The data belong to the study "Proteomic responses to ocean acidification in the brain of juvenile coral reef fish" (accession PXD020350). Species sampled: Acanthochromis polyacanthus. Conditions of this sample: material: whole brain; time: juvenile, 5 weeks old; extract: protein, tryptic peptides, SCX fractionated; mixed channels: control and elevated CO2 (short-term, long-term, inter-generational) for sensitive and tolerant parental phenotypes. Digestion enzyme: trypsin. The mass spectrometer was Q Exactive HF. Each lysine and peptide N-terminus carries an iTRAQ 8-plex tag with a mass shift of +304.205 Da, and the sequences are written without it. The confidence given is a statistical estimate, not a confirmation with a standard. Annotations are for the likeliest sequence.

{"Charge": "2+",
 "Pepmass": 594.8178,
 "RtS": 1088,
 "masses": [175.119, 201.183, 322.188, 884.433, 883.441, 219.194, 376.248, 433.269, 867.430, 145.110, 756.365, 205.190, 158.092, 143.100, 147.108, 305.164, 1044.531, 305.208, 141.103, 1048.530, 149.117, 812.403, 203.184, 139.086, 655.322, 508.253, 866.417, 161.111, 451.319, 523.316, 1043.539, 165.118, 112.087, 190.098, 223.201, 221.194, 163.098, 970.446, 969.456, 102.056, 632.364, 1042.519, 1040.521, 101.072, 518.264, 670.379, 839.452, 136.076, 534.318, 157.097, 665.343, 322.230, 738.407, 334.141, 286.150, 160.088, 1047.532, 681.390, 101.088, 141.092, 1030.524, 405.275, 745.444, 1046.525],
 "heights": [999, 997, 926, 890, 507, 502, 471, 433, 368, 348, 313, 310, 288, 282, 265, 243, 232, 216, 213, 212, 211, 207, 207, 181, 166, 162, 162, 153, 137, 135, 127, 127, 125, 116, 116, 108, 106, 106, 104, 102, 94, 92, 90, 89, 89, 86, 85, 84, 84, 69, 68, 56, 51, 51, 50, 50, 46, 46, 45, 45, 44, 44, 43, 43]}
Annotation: 175.12 (y1), 322.19 (y2), 433.27 (b1), 756.37 (y6), 158.09 (y1-NH3), 305.16 (y2-NH3), 655.32 (y5), 508.25 (y4), 112.09 (imm R-NH3), 102.06 (imm E), 101.07 (imm Q), 534.32 (b2), 738.41 (b4), 334.14 (internal FGE), 681.39 (b3), 405.28 (a1)
Proposed sequence: QTFGEFR
Estimated confidence: 99%
Modifications: only the fixed ones | Elemental formula: C47[13C]7H81N14[15N]O15 | Precursor error: -2.6 ppm | Stretches of unproven order: none